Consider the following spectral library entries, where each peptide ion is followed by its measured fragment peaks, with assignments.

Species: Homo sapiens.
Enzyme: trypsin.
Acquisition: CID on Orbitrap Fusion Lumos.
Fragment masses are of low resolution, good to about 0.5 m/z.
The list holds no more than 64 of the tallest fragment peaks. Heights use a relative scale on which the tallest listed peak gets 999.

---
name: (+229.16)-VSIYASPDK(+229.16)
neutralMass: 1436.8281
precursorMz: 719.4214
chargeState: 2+
mz: [230.27,301.28,329.30,359.27,375.36,376.32,386.33,388.38,398.34,416.37,483.36,491.41,499.34,501.43,511.43,528.75,529.42,588.47,589.40,640.70,641.63,642.44,664.52,675.48,686.40,687.44,691.53,692.52,693.42,698.23,701.63,702.79,704.45,705.65,710.55,735.63,746.53,763.56,822.61,832.61,850.57,851.59,901.65,902.53,909.57,910.62,963.65,1022.71,1044.72,1062.69,1063.72,1080.70,1091.66,1093.71,1109.69,1110.63,1208.74,1262.79,1265.83,1279.78,1280.84,1281.81,1282.80,1283.80]
intensity: [225,139,278,24,32,999,22,25,58,330,25,44,32,157,120,35,443,630,37,44,27,45,45,516,24,167,28,502,37,54,64,68,94,28,281,33,416,492,44,52,583,32,31,26,702,44,42,197,27,970,66,94,28,33,684,55,153,34,24,219,250,81,180,201]
ion: [null,"a(1)","b(1)","y(1)-NH3",null,"y(1)",null,"a(2)","b(2)-H2O","b(2)",null,"y(2)",null,"a(3)","b(3)-H2O",null,"b(3)","y(3)","y(3) M+1",null,null,null,"a(4)","y(4)",null,null,null,"b(4)","b(4) M+1",null,null,null,null,null,"precursor-H2O++","a(5)","y(5)","b(5)","a(6)","b(6)-H2O","b(6)","b(6) M+1",null,null,"y(6)","y(6) M+1",null,"y(7)","b(8)-H2O","b(8)","b(8) M+1",null,"y(8)-H2O",null,"y(8)","y(8) M+1",null,null,null,null,null,null,null,null]
ID confidence: almost certain

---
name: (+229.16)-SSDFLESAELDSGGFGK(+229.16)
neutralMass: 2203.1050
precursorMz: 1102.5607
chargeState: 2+
mz: [376.39,404.39,433.34,501.35,518.58,519.28,580.50,637.41,638.38,666.45,694.51,751.54,763.52,779.49,780.48,781.56,782.60,880.52,896.64,907.61,908.58,977.59,995.57,1009.62,1024.18,1025.01,1038.63,1048.56,1066.62,1074.85,1078.71,1080.58,1084.68,1093.73,1120.71,1138.66,1167.66,1195.69,1196.59,1209.72,1278.77,1296.80,1297.76,1308.73,1405.76,1407.79,1423.77,1424.74,1425.80,1426.70,1510.80,1538.88,1567.79,1624.87,1667.92,1685.91,1686.94,1743.96,1771.87,1800.93,1828.88,1846.90,1888.03,1975.02]
intensity: [32,21,73,22,29,360,58,52,23,167,113,55,41,205,49,999,32,39,202,28,386,46,167,287,28,21,22,73,129,34,20,48,49,84,42,160,21,332,28,170,43,412,28,179,57,75,928,74,243,33,81,145,44,70,43,557,38,25,71,35,36,30,56,60]
ion: [null,"b(2)","y(2)","b(3)-H2O",null,"b(3)","y(3)","y(4)",null,"b(4)","y(5)","a(5)","y(6)-H2O","b(5)","b(5) M+1","y(6)","y(6) M+1","a(6)","y(7)",null,"b(6)","b(7)-H2O","b(7)","y(8)",null,null,"a(8)","b(8)-H2O","b(8)",null,null,null,null,"precursor-H2O++","y(9)-H2O","y(9)","a(9)","b(9)","b(9) M+1","y(10)","y(11)-H2O","y(11)","y(11) M+1","b(10)","b(11)-H2O","y(12)-H2O","b(11)","b(11) M+1","y(12)","y(12) M+1","b(12)","y(13)","b(13)","b(14)","y(14)-H2O","y(14)","y(14) M+1","a(15)","b(15)",null,"b(16)",null,"y(16)",null]
ID confidence: almost certain